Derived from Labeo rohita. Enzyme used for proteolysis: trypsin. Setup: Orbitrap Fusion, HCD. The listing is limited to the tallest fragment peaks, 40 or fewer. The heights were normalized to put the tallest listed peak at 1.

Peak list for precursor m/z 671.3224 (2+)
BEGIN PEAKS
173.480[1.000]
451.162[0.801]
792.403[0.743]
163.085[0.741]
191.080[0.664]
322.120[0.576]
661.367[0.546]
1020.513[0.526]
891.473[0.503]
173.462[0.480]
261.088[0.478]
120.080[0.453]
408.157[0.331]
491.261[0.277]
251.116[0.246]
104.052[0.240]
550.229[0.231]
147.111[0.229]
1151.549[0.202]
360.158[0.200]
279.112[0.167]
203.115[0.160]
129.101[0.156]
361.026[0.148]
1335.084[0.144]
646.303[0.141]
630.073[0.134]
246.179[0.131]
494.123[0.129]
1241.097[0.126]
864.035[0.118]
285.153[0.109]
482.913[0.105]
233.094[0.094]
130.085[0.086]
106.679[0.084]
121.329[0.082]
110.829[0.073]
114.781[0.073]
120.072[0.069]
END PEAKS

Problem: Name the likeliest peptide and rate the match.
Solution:
1. [Carbamyl]-FMEVMGINMVK (fairly high)

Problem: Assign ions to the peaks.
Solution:
104.052 → imm M
120.080 → imm F
129.101 → y1-H2O
130.085 → y1-NH3
147.111 → y1
163.085 → a1
191.080 → b1
233.094 → internal ME-CO
246.179 → y2
261.088 → internal ME
285.153 → internal GIN
322.120 → b2
360.158 → internal MEV
451.162 → b3
491.261 → y4
550.229 → b4
661.367 → y6
792.403 → y7
891.473 → y8
1020.513 → y9
1151.549 → y10

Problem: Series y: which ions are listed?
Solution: y1, y2, y4, y6, y7, y8, y9 and y10.

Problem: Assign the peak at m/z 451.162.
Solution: m/z 451.162 is b3: the first 3 residues (FME), charge 1+.